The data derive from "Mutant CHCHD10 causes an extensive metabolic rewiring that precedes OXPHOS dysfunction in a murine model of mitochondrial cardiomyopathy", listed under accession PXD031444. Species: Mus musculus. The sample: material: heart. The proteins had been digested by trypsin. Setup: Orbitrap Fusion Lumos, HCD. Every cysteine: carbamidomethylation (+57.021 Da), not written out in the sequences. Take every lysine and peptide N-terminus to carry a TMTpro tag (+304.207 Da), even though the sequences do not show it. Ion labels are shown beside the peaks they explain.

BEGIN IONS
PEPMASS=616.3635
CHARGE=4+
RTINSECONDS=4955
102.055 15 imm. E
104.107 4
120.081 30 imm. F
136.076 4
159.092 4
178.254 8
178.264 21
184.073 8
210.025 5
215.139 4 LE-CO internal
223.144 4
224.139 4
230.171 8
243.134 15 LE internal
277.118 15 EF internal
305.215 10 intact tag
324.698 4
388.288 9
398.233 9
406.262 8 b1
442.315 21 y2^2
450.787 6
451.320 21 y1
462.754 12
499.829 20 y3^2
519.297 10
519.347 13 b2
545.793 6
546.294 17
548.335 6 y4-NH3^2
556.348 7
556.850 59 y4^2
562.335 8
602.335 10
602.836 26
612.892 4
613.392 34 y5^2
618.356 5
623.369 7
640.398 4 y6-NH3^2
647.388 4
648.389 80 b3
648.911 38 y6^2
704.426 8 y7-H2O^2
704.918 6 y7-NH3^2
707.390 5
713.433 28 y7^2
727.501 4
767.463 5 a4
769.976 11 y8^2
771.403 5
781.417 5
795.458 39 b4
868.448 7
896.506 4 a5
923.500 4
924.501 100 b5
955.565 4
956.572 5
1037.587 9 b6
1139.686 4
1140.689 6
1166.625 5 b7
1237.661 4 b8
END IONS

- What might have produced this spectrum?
  TLEFELEALNDKK
Confidence in the match: near certain, 99%

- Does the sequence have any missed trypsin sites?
  Missed cleavage count: 1; located after K12.